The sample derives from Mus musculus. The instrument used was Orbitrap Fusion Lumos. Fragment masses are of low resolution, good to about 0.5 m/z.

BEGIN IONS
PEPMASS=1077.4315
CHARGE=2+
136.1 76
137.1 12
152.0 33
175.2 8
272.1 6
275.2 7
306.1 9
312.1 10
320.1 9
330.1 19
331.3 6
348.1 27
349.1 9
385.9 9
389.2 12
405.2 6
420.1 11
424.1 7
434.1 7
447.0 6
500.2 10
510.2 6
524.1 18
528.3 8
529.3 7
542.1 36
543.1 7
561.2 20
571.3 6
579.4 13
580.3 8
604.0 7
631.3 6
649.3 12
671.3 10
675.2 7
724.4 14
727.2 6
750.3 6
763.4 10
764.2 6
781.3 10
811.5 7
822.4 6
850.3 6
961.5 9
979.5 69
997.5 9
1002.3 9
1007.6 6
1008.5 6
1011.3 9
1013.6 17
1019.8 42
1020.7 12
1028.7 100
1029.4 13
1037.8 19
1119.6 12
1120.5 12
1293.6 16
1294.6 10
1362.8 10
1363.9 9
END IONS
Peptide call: RYSGDSDSS[+79.9663]ASSAQSGPMGAR
Reliability: 25%
Alternatives: RYSGDSDS[+79.9663]SASSAQSGPMGAR (20%); RYSGDS[+79.9663]DSSASSAQSGPMGAR (20%); RYS[+79.9663]GDSDSSASSAQSGPMGAR (20%); anything else (15%)
The doubt is over which residue is modified.
Source protein: GAS2-like protein 1 (Gas2l1, Q8JZP9) | Organism: Mus musculus | Observed mass: 2152.848 Da
Peak annotations for the first candidate:
1028.7 p-H3PO4(2+)
136.1 imm Y
561.2 b5-H2O
579.4 b5
649.3 b6-NH3
1119.6 y12
389.2 b3-H2O
781.3 b7
763.4 b7-H2O or b16-H3PO4(2+)
961.5 y10
320.1 b2
175.2 y1
434.1 y4
675.2 y7
571.3 y6-NH3
850.3 b8-H2O